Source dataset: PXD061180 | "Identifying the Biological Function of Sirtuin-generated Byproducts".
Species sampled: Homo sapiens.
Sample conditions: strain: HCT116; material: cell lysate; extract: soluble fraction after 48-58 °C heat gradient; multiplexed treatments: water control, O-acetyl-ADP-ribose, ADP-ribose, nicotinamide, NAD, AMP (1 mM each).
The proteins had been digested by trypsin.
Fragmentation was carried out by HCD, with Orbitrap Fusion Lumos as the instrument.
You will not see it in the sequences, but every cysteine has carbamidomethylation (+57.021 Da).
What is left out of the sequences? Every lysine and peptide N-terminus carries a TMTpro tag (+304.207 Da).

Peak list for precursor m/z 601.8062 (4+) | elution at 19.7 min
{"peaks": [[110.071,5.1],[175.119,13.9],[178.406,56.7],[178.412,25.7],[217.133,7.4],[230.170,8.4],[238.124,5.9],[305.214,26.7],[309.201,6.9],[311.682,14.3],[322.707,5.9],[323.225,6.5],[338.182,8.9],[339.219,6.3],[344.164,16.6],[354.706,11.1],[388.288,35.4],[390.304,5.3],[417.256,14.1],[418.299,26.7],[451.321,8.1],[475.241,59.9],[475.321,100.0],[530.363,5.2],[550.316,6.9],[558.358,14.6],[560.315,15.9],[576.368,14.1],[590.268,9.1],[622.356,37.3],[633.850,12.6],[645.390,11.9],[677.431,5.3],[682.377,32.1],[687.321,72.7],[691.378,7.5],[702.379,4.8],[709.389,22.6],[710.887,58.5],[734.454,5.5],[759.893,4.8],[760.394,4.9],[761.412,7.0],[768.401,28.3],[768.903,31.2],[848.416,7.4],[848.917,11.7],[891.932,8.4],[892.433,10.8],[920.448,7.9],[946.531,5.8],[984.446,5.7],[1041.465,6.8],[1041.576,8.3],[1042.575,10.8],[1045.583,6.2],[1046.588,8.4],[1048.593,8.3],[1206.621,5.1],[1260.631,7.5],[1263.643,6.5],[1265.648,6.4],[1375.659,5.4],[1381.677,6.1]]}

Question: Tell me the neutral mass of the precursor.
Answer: Neutral mass: 2403.196 Da; formula: (m/z − 1.00728) × 4.

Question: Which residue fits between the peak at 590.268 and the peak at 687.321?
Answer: The match is proline (P): gap 97.053, residue mass 97.053.

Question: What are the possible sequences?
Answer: LGM[Oxidation]SCDGPFKPDHYR
Assignment confidence: 0.99

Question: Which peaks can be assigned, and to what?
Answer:
| m/z | ion |
|---|---|
| 175.119 | y1 |
| 338.182 | y2 |
| 475.241 | y3 |
| 238.124 | y3^2+ |
| 590.268 | y4 |
| 687.321 | y5 |
| 344.164 | y5^2+ |
| 560.315 | y6^2+ |
| 633.850 | y7^2+ |
| 682.377 | y8^2+ |
| 710.887 | y9^2+ |
| 768.401 | y10^2+ |
| 848.416 | y11^2+ |
| 891.932 | y12^2+ |
| 418.299 | b1 |
| 475.321 | b2 |
| 622.356 | b3 |
| 709.389 | b4 |
| 984.446 | b6 |
| 1041.465 | b7 |
| 702.379 | y9-NH3^2+ |
| 759.893 | y10-NH3^2+ |
| 558.358 | b3-CH4SO |
| 645.390 | b4-CH4SO |
| 691.378 | b4-H2O |
| 920.448 | b6-CH4SO |
| 390.304 | a1 |
| 530.363 | internal KP |
| 677.431 | internal PFK |
| 734.454 | internal GPFK |
| 110.071 | imm(H) |
| 305.214 | cleaved tag |
| 760.394 | y10-NH3^2+ isotope |
| 768.903 | y10^2+ isotope |
| 848.917 | y11^2+ isotope |
| 892.433 | y12^2+ isotope |